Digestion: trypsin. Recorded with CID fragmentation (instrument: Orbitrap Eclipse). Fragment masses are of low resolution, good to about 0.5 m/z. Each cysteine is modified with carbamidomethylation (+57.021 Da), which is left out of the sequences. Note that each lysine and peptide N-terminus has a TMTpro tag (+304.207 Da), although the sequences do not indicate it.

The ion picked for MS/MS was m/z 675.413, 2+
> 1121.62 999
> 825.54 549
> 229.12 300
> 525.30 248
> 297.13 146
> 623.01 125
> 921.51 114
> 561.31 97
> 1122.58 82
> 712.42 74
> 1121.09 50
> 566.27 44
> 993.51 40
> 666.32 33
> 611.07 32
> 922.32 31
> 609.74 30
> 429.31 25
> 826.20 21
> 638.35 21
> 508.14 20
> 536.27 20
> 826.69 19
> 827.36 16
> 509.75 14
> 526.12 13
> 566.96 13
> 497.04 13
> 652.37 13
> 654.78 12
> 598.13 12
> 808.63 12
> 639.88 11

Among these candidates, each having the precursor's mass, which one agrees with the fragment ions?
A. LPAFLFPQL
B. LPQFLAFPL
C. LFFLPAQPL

Result: C, LFFLPAQPL.

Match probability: 99%
Ion assignments:
229.12	y2
508.14	y5-NH3
525.30	y5
526.12	y5 M+1
638.35	y6
666.32	p-H2O++
712.42	b3
825.54	b4
993.51	b6
1121.62	b7
1122.58	b7 M+1